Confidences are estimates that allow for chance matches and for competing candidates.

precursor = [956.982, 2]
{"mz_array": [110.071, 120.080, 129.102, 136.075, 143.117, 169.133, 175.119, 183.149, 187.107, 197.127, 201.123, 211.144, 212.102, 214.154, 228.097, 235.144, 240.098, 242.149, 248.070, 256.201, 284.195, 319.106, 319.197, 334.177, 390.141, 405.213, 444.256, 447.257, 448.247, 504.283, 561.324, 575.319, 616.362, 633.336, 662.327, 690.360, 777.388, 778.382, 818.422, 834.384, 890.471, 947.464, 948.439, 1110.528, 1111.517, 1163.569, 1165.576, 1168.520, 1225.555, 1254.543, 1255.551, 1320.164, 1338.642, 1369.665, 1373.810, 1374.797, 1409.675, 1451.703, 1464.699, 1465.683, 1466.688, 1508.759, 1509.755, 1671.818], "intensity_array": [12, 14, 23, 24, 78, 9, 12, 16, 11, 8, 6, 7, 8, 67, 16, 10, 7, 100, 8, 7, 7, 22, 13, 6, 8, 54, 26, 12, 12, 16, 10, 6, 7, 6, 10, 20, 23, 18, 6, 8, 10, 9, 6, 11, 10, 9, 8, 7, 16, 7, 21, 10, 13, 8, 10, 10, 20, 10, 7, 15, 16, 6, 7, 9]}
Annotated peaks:
129.102  y1-H2O+
136.075  imm Y
143.117  a1+
201.123  y2-NH3+
214.154  a2+
242.149  b2+
284.195  internal VAL
319.197  y3+
334.177  internal AYV
405.213  b3+
447.257  internal YVAL
504.283  b4+
561.324  y5+
575.319  b5+
690.360  y6+
818.422  y7+
947.464  y8+
1110.528  y9+
1225.555  y10+
1338.642  y11+
1409.675  y12+
1508.759  y13+
1509.755  y13+ M+1
1671.818  y14+
Assignment: [+57.0215]-LAYVALDYEQELETAK (prob. 70%); alternatively other (prob. 30%)
Precursor neutral mass: 1911.949 Da

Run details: The sample was prepared from Arabidopsis thaliana. Experimental condition: genotype: PRR9:PRR9-GFP transgenic; material: seedlings; treatment: blue light 40 µmol m-2 s-1; time: 5 h blue light from ZT0 (ZT5); medium: MS medium with 3% sucrose; extract: GFP-Trap immunoprecipitation of PRR9-GFP, on-bead trypsin digest. The protease here was trypsin. The instrument in this experiment was Orbitrap Fusion Lumos; ions were fragmented by HCD.